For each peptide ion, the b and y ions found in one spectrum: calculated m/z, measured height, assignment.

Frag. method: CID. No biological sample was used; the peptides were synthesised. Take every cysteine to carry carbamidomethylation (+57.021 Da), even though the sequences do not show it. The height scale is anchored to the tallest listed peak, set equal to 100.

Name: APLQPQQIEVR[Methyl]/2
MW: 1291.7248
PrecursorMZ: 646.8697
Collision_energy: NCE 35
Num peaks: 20
189.135 1 y1+
282.181 4 b3+
288.203 8 y2+
410.240 22 b4+
417.246 4 y3+
442.253 9 y7++
506.283 3 y8++
530.330 3 y4+
562.825 2 y9++
611.351 13 y10++
635.351 1 b6+
658.388 2 y5+
763.410 1 b7+
786.447 2 y6+
876.494 2 b8+
883.500 100 y7+
1005.536 7 b9+
1011.558 7 y8+
1104.605 2 b10+
1124.642 4 y9+

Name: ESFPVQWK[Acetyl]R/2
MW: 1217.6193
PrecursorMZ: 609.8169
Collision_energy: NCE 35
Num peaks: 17
175.119 3 y1+
217.082 1 b2+
330.185 1 y4++
345.224 17 y2+
364.150 6 b3+
428.245 100 y6++
501.780 61 y7++
531.304 54 y3+
545.296 3 y8++
560.271 4 b5+
659.362 57 y4+
688.330 5 b6+
758.431 5 y5+
855.484 79 y6+
874.409 3 b7+
1002.552 3 y7+
1044.515 4 b8+

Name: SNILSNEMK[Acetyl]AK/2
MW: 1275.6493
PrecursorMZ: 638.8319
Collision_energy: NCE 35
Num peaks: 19
202.082 20 b2+
218.150 6 y2+
315.166 41 b3+
388.255 16 y3+
428.250 22 b4+
481.752 2 y8++
515.282 9 b5+
519.296 17 y4+
538.294 19 y9++
595.316 2 y10++
648.339 10 y5+
758.368 6 b7+
762.381 27 y6+
849.413 100 y7+
889.408 5 b8+
962.498 73 y8+
1059.514 11 b9+
1075.582 11 y9+
1130.551 11 b10+

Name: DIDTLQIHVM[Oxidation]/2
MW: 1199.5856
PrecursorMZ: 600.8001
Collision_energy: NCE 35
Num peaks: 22
229.118 26 b2+
265.122 9 y2+
322.165 2 y5++
344.145 20 b3+
378.707 3 y6++
402.181 84 y3+
429.231 1 y7++
445.193 48 b4+
468.743 4 b8++
486.745 40 y8++
515.265 77 y4+
518.277 20 b9++
543.287 8 y9++
558.277 54 b5+
643.323 100 y5+
686.336 30 b6+
756.407 54 y6+
799.420 54 b7+
857.455 39 y7+
936.479 12 b8+
972.482 95 y8+
1035.547 30 b9+